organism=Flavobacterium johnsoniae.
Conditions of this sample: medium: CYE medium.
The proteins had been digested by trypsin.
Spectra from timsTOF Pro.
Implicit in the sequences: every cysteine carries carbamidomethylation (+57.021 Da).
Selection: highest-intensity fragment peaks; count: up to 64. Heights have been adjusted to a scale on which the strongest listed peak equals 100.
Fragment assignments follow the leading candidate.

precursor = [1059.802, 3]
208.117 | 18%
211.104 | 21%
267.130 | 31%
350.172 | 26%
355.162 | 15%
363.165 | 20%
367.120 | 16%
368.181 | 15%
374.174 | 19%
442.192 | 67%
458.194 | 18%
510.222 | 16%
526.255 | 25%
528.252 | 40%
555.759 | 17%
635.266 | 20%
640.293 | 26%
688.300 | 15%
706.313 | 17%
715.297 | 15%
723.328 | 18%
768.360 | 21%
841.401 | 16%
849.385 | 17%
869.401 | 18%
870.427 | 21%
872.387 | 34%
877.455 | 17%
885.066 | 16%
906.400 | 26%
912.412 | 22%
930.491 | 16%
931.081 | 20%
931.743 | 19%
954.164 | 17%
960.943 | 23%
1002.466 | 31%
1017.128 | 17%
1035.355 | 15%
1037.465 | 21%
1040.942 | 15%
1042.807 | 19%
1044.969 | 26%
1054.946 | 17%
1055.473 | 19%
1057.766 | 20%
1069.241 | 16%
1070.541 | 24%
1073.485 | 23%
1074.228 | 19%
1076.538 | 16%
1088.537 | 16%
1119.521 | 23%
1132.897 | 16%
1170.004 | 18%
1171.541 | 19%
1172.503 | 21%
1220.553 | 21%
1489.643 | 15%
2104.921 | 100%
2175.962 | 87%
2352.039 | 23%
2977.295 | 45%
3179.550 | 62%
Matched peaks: y2 267.130; y3 368.181; y5 526.255; y9 1002.466; y10 1073.485; y11 1220.553; b4 355.162; b5 442.192; b7 640.293; b8 768.360; b9 869.401; b12 1172.503; b19 2104.921; b20 2175.962; y3-18 350.172; y10-18 1055.473; a9 841.401; TFN internal 363.165
Putative IDs: {"DAPASPTQTSESPYYTFNFAYQANSATTF": "90%"}
Mods: none | Molecular formula: C143H197N33O50 | Calculated mass: 3176.3887 Da | Explained intensity: 38% | Bond coverage: 12 of 28 | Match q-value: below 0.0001 | From protein: Hypothetical lipoprotein (Fjoh_0248, A5FND4) | Observed mass: 3176.384 Da